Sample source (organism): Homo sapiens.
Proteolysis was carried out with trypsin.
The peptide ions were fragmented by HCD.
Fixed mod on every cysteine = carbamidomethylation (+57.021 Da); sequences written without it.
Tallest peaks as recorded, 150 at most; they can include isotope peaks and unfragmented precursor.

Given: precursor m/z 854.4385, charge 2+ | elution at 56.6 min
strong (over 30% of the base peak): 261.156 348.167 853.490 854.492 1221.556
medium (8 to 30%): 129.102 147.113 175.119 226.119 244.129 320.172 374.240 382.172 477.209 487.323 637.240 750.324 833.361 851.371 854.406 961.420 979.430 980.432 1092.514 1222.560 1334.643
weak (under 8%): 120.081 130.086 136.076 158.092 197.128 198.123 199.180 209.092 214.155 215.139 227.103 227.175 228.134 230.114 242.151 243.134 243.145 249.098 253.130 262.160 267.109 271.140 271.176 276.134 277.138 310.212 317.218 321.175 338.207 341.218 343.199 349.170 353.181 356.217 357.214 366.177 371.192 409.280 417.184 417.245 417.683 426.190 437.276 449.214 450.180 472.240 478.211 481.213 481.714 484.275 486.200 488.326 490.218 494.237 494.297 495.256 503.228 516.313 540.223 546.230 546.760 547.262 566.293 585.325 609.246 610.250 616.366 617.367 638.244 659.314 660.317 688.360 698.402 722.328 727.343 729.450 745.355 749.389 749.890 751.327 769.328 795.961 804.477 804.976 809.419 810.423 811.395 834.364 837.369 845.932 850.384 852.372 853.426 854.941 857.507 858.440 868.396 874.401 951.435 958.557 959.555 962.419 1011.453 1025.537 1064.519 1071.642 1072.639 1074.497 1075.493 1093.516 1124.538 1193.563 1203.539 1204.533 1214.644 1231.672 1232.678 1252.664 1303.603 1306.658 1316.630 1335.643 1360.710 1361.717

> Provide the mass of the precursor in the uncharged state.
1706.862 Da. Working: subtract the proton mass 1.00728 from the m/z, then multiply by 2.

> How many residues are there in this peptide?
It contains 14 residues.

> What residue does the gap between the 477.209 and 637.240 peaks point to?
Here the gap is 160.031, a match for cysteine (C) with carbamidomethylation with its residue mass of 160.031.

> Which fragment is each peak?
129.102 [y1-H2O], 130.086 [y1-NH3], 147.113 [y1], 197.128 [int LT-H2O], 199.180 [int LI-CO], 214.155 [int QL-CO], 215.139 [int LT], 227.175 [int LI], 228.134 [int IN], 230.114 [int TQ], 242.151 [int QL], 243.134 [int LE], 243.145 [y2-H2O], 244.129 [y2-NH3], 249.098 [int HE-H2O], 261.156 [y2], 262.160 [y2 M+1], 267.109 [int HE], 320.172 [a3], 321.175 [a3 M+1], 338.207 [int LEL-H2O], 341.218 [int LIN], 343.199 [int LTQ], 348.167 [b3], 349.170 [b3 M+1], 353.181 [int QLE-H2O], 356.217 [int LEL], 357.214 [y3-NH3], 366.177 [int VHE], 371.192 [int QLE], 374.240 [y3], 417.184 [b7-H2O++], 417.683 [b7-H2O++ M+1], 426.190 [b7++], 449.214 [a4], 472.240 [int TQLE], 477.209 [b4], 478.211 [b4 M+1], 481.213 [b8-H2O++], 481.714 [b8-H2O++ M+1], 484.275 [int QLEL], 487.323 [y4], 488.326 [y4 M+1], 490.218 [b8++], 503.228 [int CLTQ], 540.223 [int HECL], 546.760 [b9++], 547.262 [b9++ M+1], 609.246 [a5], 610.250 [a5 M+1], 616.366 [y5], 617.367 [y5 M+1], 637.240 [b5], 638.244 [b5 M+1], 659.314 [b11-NH3++], 722.328 [a6], 729.450 [y6], 749.389 [y12++], 749.890 [y12++ M+1], 750.324 [b6], 751.327 [b6 M+1], 833.361 [b7-H2O], 834.364 [b7-H2O M+1], 845.932 [p-NH3++], 851.371 [b7], 852.372 [b7 M+1], 857.507 [y7], 951.435 [a8], 958.557 [y8], 959.555 [y8 M+1], 961.420 [b8-H2O], 962.419 [b8-H2O M+1], 979.430 [b8], 980.432 [b8 M+1], 1064.519 [a9], 1071.642 [y9], 1072.639 [y9 M+1], 1074.497 [b9-H2O], 1075.493 [b9-H2O M+1], 1092.514 [b9], 1093.516 [b9 M+1], 1193.563 [a10], 1203.539 [b10-H2O], 1204.533 [b10-NH3], 1214.644 [y10-NH3], 1221.556 [b10], 1222.560 [b10 M+1], 1231.672 [y10], 1232.678 [y10 M+1], 1316.630 [b11-H2O], 1334.643 [b11], 1335.643 [b11 M+1], 1360.710 [y11], 1361.717 [y11 M+1]

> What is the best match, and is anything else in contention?
[Gln->pyro-Glu]-QVHECLTQLELINK
Assignment confidence: 0.99

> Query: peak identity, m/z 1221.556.
The m/z 1221.556 peak is b10, meaning the first 10 residues (QVHECLTQLE), charge 1+.

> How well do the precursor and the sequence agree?
Calculation gives m/z 854.4404, hence an error of -2.2 ppm.

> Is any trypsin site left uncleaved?
None present.

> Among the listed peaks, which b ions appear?
b3, b4, b5, b6, b7, b8, b9, b10 and b11.